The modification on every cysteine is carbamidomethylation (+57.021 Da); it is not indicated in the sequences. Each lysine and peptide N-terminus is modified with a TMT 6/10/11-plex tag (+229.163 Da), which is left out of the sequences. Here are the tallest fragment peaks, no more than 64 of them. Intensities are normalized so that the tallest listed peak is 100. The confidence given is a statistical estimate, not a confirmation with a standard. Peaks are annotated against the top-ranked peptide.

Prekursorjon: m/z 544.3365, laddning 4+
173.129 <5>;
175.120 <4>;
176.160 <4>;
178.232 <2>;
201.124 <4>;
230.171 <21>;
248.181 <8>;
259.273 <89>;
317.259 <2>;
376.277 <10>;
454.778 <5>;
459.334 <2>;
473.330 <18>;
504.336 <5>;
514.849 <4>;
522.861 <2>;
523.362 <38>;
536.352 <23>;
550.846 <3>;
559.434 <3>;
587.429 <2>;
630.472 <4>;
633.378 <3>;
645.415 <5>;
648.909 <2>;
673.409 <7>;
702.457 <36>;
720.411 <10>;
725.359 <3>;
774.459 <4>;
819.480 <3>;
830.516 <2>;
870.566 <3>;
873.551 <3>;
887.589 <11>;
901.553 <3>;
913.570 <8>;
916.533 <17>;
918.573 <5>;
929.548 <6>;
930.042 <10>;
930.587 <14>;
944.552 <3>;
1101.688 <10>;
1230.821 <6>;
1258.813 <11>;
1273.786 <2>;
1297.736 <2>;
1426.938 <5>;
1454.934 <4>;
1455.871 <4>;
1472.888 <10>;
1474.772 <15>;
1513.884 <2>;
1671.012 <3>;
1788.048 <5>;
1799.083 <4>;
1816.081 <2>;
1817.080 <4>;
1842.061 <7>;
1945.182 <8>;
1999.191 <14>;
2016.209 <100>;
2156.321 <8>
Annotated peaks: 376.277 = y1, 504.336 = y2, 633.378 = y3, 720.411 = y4, 819.480 = y5, 916.533 = y6, 1273.786 = y7, 1472.888 = y9, 587.429 = b1, 702.457 = b2, 830.516 = b3, 901.553 = b4, 1258.813 = b5, 1454.934 = b7, 1671.012 = b9, 1799.083 = b10, 1455.871 = y9-NH3, 559.434 = a1, 1230.821 = a5, 1426.938 = a7, 230.171 = cleaved tag
Proposed sequence: KDQAKPVSEQK (prob. 0.99)
Explained intensity: 26%; Bonds covered: 10 of 10; From protein: Dihydrolipoyllysine-residue acetyltransferase component of acetoin cleaving system (acoC, O31550); Location: 160-170; Organism: Bacillus subtilis; Precursor neutral mass: 2173.317 Da

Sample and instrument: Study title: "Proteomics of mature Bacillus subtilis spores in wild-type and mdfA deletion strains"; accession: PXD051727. Sample organism: Bacillus subtilis PY79. Sample details: strain: PY79; material: mature spores; extract: high pH reversed-phase peptide fraction; fraction: 5. Proteins were proteolysed with trypsin. The instrument was Orbitrap Fusion.